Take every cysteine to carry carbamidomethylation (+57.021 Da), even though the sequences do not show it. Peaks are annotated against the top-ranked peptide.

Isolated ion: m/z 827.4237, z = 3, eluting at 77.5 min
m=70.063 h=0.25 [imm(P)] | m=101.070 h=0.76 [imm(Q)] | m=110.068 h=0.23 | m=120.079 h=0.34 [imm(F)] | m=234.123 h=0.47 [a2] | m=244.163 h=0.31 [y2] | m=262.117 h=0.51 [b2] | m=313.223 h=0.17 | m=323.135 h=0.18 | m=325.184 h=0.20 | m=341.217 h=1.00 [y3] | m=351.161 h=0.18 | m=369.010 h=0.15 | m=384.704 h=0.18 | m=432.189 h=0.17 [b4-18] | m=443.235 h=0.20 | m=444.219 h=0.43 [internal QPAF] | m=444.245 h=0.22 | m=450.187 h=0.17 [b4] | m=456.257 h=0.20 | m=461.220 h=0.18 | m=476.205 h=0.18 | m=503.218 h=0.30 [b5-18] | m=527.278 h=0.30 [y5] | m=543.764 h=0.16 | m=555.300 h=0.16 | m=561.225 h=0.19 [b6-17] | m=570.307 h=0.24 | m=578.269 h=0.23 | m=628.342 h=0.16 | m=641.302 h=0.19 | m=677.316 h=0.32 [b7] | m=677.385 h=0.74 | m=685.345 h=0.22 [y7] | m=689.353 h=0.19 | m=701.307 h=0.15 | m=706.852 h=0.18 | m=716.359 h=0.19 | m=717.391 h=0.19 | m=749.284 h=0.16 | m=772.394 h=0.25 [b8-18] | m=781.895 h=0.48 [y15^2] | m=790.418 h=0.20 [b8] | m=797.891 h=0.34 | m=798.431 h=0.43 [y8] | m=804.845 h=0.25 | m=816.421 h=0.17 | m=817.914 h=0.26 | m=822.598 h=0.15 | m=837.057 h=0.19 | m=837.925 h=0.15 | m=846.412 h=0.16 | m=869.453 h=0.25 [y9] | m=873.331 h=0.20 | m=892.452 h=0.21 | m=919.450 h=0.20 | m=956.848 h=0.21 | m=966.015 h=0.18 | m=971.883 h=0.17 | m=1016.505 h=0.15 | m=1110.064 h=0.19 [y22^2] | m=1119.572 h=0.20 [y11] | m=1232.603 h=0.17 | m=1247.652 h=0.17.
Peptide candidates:
  NFSTAGVIQPAFQSYALSAADPPK: 90%
Modifications: none
Chemical formula: C113H170N28O35
Precursor mass error: +4.4 ppm
Share of listed intensity explained: 47%
Observed mass: 2479.249 Da
Residues whose order the peaks leave open: N1-F2, S3-T4, A5-V7, P10-Q13, S14-Y15, S18-A19, A20-D21, P23-K24

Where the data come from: In terms of species, the sample is from Morus alba. Digested with trypsin. Mass spectrometer 6550 iFunnel Q-TOF LC/MS, fragmentation CID.